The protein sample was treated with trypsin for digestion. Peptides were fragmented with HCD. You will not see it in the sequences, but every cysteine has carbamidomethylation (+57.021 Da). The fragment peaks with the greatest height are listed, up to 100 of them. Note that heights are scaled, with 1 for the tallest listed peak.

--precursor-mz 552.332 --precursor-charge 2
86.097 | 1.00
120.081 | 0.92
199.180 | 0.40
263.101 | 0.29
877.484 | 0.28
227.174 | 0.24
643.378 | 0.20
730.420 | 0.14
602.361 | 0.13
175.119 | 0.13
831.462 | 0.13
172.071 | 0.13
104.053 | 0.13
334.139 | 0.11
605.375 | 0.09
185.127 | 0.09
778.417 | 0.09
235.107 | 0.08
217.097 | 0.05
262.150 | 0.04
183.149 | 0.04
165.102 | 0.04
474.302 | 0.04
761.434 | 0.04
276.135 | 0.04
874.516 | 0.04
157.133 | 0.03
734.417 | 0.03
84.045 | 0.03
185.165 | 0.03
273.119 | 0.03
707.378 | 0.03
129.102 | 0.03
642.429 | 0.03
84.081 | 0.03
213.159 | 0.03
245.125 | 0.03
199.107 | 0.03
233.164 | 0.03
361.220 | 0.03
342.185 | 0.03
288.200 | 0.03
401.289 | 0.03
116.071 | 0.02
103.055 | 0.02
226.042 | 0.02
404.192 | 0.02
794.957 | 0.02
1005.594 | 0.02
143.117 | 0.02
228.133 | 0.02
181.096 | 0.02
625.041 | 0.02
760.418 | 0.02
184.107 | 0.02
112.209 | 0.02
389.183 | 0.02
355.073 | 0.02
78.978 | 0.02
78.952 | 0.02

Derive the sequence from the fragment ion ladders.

Precursor record: m/z 552.332 | charge 2+ | neutral mass 1102.649 Da.

Stepping through the y ions from the C-terminus, beginning from water plus a proton (19.018):
y1 175.119: +156.101 = R
y2 262.150: +87.031 = S
y3 361.220: +99.070 = V
y4 474.302: +113.082 = L/I
y5 602.361: +128.059 = Q
y6 730.420: +128.059 = Q
y7 877.484: +147.064 = F
What is left from the last y ion to MH+: 226.17 = tentatively L/I + L/I

Combined: [226.17]FQQLVSR. These steps give only the mass of each gap. Mass does not tell L from I, so L stands for either.

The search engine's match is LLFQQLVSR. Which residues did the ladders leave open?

Gap 226.17 -> LL (226.168)
Total: 1102.650 Da calculated, 1102.649 Da from the precursor.

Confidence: high
Explained peaks: 84.05 (immonium Q-NH3), 86.10 (immonium L/I), 120.08 (immonium F), 175.12 (y1), 185.17 (internal LV-CO), 199.18 (a2), 213.16 (internal LV), 227.17 (b2), 245.13 (y2-NH3), 262.15 (y2), 276.14 (internal FQ), 361.22 (y3), 404.19 (internal FQQ), 474.30 (y4), 602.36 (y5), 730.42 (y6), 877.48 (y7)